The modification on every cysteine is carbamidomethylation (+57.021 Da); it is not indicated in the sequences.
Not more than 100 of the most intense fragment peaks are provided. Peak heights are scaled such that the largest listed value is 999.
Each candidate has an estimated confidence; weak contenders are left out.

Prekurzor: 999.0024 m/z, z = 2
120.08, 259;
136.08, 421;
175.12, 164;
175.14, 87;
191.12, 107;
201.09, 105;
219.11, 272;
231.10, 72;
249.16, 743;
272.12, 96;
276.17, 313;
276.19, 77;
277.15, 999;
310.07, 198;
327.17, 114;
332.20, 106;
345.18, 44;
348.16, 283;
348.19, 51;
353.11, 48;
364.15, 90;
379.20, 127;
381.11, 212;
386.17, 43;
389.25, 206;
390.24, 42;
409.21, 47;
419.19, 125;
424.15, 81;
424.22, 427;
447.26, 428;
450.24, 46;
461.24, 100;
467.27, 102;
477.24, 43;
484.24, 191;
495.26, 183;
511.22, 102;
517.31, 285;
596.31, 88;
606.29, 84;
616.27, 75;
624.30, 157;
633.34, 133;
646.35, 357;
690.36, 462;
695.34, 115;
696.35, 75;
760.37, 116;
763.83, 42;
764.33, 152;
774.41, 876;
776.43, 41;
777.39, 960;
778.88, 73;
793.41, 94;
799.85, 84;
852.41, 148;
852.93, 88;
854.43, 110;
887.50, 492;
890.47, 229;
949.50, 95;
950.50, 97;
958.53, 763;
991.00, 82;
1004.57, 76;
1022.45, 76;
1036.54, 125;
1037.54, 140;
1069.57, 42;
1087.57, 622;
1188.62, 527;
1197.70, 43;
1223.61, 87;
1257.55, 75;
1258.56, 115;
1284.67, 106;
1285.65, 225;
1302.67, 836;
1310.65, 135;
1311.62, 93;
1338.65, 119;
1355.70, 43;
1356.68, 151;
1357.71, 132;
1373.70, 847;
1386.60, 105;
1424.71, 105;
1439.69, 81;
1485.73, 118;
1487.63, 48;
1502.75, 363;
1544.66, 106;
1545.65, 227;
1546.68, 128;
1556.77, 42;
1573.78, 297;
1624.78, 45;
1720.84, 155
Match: YLFAEANTEAIQEQITR (secure, 99%)
Mods: none
Chemical formula: C88H137N23O30
Calculated monoisotopic mass: 1995.9902 Da
Error: +0.0 ppm
Protein match: CCR4-NOT transcription complex subunit 1 (CNOT1, A5YKK6)
Position in protein: 2290-2306
Neutral mass: 1995.990 Da
Residues the ladder does not order: Y1-L2
Peak labels: [(175.12, "y1"), (276.17, "y2"), (389.25, "y3"), (517.31, "y4"), (646.35, "y5"), (774.41, "y6"), (887.50, "y7"), (958.53, "y8"), (1087.57, "y9"), (1188.62, "y10"), (1302.67, "y11"), (1373.70, "y12"), (1502.75, "y13"), (1573.78, "y14"), (1720.84, "y15"), (277.15, "b2"), (424.22, "b3"), (495.26, "b4"), (624.30, "b5"), (695.34, "b6"), (1223.61, "b11"), (1069.57, "y9-18"), (1284.67, "y11-18"), (1285.65, "y11-17"), (1355.70, "y12-18"), (1356.68, "y12-17"), (1485.73, "y13-17"), (1556.77, "y14-17"), (778.88, "y14-17^2"), (852.41, "y15-17^2"), (606.29, "b5-18"), (1022.45, "b9-17"), (249.16, "a2"), (467.27, "a4"), (596.31, "a5"), (191.12, "FA-28 internal"), (201.09, "AE internal"), (219.11, "FA internal"), (231.10, "TE internal"), (272.12, "AEA internal"), (332.20, "LFA internal"), (348.16, "FAE internal"), (386.17, "QEQ internal"), (419.19, "FAEA internal"), (461.24, "LFAE internal"), (120.08, "F immonium"), (136.08, "Y immonium")]

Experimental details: Species sampled: Homo sapiens. Ion dissociation was performed by HCD.